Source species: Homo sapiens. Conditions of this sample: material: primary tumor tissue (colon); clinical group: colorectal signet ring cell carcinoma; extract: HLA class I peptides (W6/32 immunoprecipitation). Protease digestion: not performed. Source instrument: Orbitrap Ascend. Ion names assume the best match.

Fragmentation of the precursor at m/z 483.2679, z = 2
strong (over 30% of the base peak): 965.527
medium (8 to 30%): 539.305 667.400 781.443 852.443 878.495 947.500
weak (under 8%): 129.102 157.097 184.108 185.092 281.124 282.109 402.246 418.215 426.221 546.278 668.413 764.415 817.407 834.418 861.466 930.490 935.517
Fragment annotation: {"a2": 157.10, "b2": 185.09, "b3-H2O": 281.12, "b3-NH3": 282.11, "y3": 402.25, "y4": 539.31, "b5-H2O": 546.28, "y5": 667.40, "y6-NH3": 764.42, "y6": 781.44, "b7-NH3": 817.41, "y7-NH3": 861.47, "y7": 878.50, "prec": 965.53}
Match: SPNKHNRL
How sure: firm
Mods: none; Calculated mass: 964.5203 Da; Precursor mass error: +1.0 ppm; Bond coverage: 5 of 7; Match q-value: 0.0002; Protein match: Elongation factor 2 (EEF2, P13639); Taxon: Homo sapiens; Observed mass: 964.521 Da; Order not shown by the fragments: N6-L8